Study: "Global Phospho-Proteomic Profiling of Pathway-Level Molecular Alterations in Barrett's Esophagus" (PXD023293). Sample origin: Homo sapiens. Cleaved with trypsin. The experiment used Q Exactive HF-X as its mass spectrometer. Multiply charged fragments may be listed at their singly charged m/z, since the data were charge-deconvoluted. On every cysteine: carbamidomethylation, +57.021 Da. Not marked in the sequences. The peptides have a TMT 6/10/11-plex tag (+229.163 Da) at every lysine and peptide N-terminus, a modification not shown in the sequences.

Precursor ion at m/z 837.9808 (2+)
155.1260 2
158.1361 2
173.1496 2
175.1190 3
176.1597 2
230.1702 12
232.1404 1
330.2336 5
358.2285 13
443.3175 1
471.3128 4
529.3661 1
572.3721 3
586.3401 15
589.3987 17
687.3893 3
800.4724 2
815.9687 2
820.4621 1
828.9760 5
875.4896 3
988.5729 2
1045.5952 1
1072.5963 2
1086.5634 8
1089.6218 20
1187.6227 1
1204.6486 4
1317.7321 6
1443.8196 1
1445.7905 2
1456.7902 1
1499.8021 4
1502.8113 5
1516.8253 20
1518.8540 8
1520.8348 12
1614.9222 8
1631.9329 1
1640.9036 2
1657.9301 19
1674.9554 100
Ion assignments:
* 175.1190 = y1
* 232.1404 = y2
* 589.3987 = y3
* 875.4896 = y6
* 988.5729 = y7
* 1089.6218 = y8
* 1204.6486 = y9
* 1317.7321 = y10
* 358.2285 = b1
* 471.3128 = b2
* 586.3401 = b3
* 687.3893 = b4
* 800.4724 = b5
* 1086.5634 = b8
* 1443.8196 = b9
* 572.3721 = y3-17
* 1072.5963 = y8-17
* 1187.6227 = y9-17
* 330.2336 = a1
* 443.3175 = a2
* 828.9760 = precursor-18(2+)
* 1674.9554 = precursor
* 230.1702 = cleaved tag
ID: QLDTLGNDKGR
Estimated confidence: 99%
Competing matches: none in contention
Elemental formula: C65[13C]8H125N19[15N]2O23; Calculated monoisotopic mass: 1673.9466 Da; Mass error: +0.3 ppm; Explained intensity: 71%; Bonds covered: 8 of 10; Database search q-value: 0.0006; Neutral mass: 1673.947 Da